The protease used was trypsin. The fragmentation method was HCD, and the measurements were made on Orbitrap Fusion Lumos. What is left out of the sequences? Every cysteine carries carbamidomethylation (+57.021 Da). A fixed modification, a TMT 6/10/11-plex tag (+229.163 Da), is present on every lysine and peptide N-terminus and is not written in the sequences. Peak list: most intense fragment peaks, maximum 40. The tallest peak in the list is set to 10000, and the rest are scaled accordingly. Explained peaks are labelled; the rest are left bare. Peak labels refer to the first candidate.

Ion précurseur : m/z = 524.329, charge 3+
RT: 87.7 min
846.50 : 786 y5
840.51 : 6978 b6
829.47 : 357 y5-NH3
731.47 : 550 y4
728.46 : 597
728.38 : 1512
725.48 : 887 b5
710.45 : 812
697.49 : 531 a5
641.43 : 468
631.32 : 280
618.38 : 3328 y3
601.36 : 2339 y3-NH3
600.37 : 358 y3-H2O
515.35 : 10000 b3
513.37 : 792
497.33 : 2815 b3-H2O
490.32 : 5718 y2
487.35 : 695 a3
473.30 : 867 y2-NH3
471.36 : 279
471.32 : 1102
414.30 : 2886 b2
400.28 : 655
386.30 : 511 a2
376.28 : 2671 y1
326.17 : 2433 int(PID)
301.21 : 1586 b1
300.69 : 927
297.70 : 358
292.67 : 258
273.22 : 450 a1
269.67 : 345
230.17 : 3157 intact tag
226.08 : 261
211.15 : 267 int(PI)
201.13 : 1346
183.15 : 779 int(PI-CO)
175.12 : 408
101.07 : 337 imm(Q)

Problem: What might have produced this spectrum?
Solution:
#1 ALTPIDIQNK (99%)

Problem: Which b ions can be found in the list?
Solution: b1, b2, b3, b5 and b6.

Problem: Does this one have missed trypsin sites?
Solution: Count: 0.

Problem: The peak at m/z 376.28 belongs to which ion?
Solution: The m/z 376.28 peak is y1, meaning the last residue (K), charge 1+.